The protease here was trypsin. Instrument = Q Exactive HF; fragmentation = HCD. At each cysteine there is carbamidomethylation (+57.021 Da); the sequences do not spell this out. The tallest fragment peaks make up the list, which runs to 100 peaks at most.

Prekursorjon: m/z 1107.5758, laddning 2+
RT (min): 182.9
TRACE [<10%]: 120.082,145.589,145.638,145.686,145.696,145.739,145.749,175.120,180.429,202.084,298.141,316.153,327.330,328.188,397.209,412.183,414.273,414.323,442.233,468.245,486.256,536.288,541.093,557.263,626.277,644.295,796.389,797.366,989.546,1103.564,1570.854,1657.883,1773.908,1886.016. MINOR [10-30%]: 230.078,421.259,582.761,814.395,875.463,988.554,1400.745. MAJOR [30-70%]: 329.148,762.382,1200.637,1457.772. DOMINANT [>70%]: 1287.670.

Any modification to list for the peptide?
No, there is none to report.

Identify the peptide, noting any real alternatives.
NDVLDSLGISPDLLPEDFVR
Posterior probability: 99%

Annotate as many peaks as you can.
1287.670 -> y11 | 1457.772 -> y13 | 762.382 -> y6 | 1200.637 -> y10 | 329.148 -> b3 | 988.554 -> y8 | 230.078 -> b2 | 875.463 -> y7 | 421.259 -> y3 | 1400.745 -> y12 | 814.395 -> b8 | 1657.883 -> y15 | 442.233 -> b4 | 797.366 -> b8-NH3 | 536.288 -> y4 | 1570.854 -> y14 | 796.389 -> b8-H2O | 626.277 -> b6-H2O | 644.295 -> b6 | 298.141 -> int(LDS-H2O) | 1886.016 -> y17 | 1103.564 -> y9 | 316.153 -> int(LDS) | 175.120 -> y1 | 328.188 -> int(DVL) | 202.084 -> a2 | 557.263 -> b5 | 120.082 -> immonium F